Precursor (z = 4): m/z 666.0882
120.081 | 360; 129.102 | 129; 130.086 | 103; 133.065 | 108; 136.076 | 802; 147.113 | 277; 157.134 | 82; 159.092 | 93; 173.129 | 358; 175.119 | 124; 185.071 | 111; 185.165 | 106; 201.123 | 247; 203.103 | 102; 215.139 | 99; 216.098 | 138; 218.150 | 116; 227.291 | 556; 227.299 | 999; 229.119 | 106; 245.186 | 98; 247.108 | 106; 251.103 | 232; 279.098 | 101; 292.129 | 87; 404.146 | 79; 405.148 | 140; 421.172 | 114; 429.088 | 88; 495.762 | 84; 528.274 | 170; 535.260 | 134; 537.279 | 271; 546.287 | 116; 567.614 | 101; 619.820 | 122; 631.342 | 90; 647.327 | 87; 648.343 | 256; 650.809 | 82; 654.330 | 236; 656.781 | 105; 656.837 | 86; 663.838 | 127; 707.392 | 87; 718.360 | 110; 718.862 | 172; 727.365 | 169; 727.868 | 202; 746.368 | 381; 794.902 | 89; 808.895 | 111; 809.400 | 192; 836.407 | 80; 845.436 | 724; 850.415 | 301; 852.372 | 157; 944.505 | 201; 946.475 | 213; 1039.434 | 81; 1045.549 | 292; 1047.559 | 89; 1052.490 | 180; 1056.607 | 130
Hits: {"PIHHFLGTSTFSQYTVVDENAVAK": "90%"}
Modified residues: none
Molecular formula: C121H181N31O37
Calculated monoisotopic mass: 2660.3235 Da
Bonds covered: 11 of 23
Observed mass: 2660.324 Da
Identified fragments:
Imm-F	120.081
y(1)-H2O+	129.102
y(1)-NH3+	130.086
Imm-Y	136.076
y(1)+	147.113
y(2)-NH3+	201.123
internal SQ	216.098
y(2)+	218.150
internal QY	292.129
b(9)++	495.762
b(10)-H2O++	537.279
b(10)++	546.287
b(11)++	619.820
y(6)+	631.342
b(12)-H2O++	654.330
b(13)-H2O++	718.360
b(13)-H2O++ 13C	718.862
b(13)++	727.365
b(13)++ 13C	727.868
y(7)+	746.368
b(14)++	808.895
b(14)++ 13C	809.400
y(8)+	845.436
b(15)-H2O++	850.415
y(9)+	944.505
y(10)+	1045.549

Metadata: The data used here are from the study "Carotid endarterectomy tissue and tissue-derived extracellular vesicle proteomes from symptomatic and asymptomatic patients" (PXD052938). Taxonomy: Homo sapiens. For digestion, trypsin was used. MS instrument: Orbitrap Exploris 480 | fragmentation: HCD.